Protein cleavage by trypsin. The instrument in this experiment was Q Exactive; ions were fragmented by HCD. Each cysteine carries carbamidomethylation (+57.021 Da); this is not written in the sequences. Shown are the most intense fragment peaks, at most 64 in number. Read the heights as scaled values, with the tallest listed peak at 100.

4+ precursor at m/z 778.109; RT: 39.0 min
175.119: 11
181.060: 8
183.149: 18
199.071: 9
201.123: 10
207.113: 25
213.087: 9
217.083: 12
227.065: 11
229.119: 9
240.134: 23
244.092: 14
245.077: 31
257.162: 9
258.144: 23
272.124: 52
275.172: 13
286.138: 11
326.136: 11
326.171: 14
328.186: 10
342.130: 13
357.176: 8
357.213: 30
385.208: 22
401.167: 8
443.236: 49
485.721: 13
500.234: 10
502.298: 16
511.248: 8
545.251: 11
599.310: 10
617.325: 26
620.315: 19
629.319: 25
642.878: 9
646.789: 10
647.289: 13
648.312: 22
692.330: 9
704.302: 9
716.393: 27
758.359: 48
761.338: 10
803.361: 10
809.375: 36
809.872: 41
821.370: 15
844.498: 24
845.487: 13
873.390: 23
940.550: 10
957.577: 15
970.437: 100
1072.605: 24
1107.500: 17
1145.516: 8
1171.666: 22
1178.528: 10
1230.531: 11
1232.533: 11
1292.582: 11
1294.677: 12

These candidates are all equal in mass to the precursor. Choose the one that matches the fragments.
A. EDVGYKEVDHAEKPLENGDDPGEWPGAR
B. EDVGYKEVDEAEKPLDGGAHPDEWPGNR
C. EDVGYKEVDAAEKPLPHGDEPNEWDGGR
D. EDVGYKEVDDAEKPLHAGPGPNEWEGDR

B
b and y ions matched: 5 for A, 17 for B, 6 for C and 5 for D.

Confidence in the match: 99%
Identified fragments:
970.437,y8
272.124,DVG internal
443.236,y4
758.359,y6
809.872,y15^2+ isotope
809.375,y15^2+
245.077,b2
357.213,KEV internal
629.319,y5
258.144,KE internal
240.134,KE-H2O internal
873.390,y7
1107.500,y9
821.370,b7
326.171,PLD internal
647.289,y12^2+ isotope
485.721,y8^2+
342.130,PDE internal
217.083,a2
227.065,b2-H2O
175.119,y1
1292.582,y12
545.251,y9-H2O^2+
1232.533,b23-NH3^2+
326.136,b3-H2O
286.138,LDG internal
803.361,b7-H2O
1178.528,y10
201.123,EV-CO internal
646.789,y12^2+
704.302,y13^2+
229.119,EV internal
692.330,b6
213.087,PD internal
401.167,b4
511.248,PLDGGA internal